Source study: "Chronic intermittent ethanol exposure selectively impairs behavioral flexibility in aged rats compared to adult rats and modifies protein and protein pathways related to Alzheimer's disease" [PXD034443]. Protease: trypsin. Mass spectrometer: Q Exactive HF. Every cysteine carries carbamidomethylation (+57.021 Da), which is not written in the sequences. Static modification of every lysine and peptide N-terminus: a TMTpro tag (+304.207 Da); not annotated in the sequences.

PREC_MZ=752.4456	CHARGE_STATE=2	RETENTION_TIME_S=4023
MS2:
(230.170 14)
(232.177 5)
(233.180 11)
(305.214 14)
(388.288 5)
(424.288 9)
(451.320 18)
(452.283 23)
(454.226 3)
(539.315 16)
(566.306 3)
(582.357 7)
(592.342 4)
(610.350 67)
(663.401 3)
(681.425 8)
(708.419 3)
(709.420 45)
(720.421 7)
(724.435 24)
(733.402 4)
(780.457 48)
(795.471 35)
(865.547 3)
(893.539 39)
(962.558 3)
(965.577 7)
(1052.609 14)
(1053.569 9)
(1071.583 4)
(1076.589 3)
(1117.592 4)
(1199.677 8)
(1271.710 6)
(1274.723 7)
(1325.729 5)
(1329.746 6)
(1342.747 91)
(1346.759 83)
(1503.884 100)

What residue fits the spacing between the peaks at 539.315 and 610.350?
gap=71.035; residue=alanine (A); residue mass=71.037

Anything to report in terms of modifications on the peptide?
The answer is no.

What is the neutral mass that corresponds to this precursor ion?
1502.877 Da, i.e. (m/z − 1.00728) × 2.

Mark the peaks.
1503.884 -> p, 610.350 -> b3, 780.457 -> b5, 709.420 -> b4, 893.539 -> b6, 795.471 -> y4, 724.435 -> y3, 452.283 -> b1, 451.320 -> y1, 539.315 -> b2, 1052.609 -> y7, 305.214 -> intact tag, 424.288 -> a1, 1053.569 -> b7, 681.425 -> a4, 965.577 -> y6, 582.357 -> a3, 592.342 -> b3-H2O, 865.547 -> a6

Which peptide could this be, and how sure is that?
FSAVALCK, secure, 99%

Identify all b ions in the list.
b1, b2, b3, b4, b5, b6 and b7.

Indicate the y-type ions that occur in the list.
y1, y3, y4, y6 and y7.

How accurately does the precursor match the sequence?
The calculated m/z comes out at 752.4461, for an error of -0.6 ppm.

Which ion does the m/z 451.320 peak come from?
The ion y1 accounts for m/z 451.320: the last residue (K), charge 1+.